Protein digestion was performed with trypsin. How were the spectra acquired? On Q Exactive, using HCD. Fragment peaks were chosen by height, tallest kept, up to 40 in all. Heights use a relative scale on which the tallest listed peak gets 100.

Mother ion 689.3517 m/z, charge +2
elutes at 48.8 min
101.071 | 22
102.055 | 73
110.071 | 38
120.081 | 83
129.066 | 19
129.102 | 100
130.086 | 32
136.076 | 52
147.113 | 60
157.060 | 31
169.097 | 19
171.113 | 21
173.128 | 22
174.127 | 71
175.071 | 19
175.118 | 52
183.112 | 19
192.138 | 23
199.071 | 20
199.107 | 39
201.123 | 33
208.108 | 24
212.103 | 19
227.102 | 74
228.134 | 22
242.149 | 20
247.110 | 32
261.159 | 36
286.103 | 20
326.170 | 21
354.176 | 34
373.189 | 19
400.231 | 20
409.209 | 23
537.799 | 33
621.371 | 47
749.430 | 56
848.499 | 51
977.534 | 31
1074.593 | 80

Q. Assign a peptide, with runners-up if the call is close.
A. SSEPEVQYVALR
Confidence: 0.99

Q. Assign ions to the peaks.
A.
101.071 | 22 imm(Q)
102.055 | 73 imm(E)
110.071 | 38 none
120.081 | 83 none
129.066 | 19 none
129.102 | 100 none
130.086 | 32 none
136.076 | 52 imm(Y)
147.113 | 60 none
157.060 | 31 b2-H2O
169.097 | 19 none
171.113 | 21 none
173.128 | 22 none
174.127 | 71 none
175.071 | 19 b2
175.118 | 52 y1
183.112 | 19 none
192.138 | 23 none
199.071 | 20 none
199.107 | 39 none
201.123 | 33 none
208.108 | 24 none
212.103 | 19 none
227.102 | 74 none
228.134 | 22 none
242.149 | 20 none
247.110 | 32 none
261.159 | 36 none
286.103 | 20 b3-H2O
326.170 | 21 internal PEV
354.176 | 34 none
373.189 | 19 none
400.231 | 20 none
409.209 | 23 none
537.799 | 33 y9^2
621.371 | 47 y5
749.430 | 56 y6
848.499 | 51 y7
977.534 | 31 y8
1074.593 | 80 y9

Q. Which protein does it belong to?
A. AP complex subunit beta (AP-1-2beta, Q24253), residues 294 to 305.